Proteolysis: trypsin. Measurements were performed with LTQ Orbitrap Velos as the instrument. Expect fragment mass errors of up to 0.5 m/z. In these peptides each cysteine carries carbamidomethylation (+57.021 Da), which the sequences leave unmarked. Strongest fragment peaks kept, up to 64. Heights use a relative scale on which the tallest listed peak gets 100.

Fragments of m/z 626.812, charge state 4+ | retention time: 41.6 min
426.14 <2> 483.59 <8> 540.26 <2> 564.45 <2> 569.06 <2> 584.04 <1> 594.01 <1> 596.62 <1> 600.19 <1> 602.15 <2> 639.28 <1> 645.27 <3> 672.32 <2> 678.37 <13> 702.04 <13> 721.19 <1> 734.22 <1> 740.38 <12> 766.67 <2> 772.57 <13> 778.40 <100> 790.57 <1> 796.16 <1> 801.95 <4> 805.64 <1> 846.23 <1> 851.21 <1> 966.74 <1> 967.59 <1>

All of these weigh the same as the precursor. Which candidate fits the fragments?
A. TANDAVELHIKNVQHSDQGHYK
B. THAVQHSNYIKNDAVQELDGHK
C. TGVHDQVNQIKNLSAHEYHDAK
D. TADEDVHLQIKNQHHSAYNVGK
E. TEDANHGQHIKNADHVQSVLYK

Choice A (TANDAVELHIKNVQHSDQGHYK).

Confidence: very strong, 99%
Fragment assignments: 602.15: y15+++ | 678.37: y17+++ | 702.04: y18+++ | 740.38: y19+++ | 778.40: y20+++ | 801.95: y21+++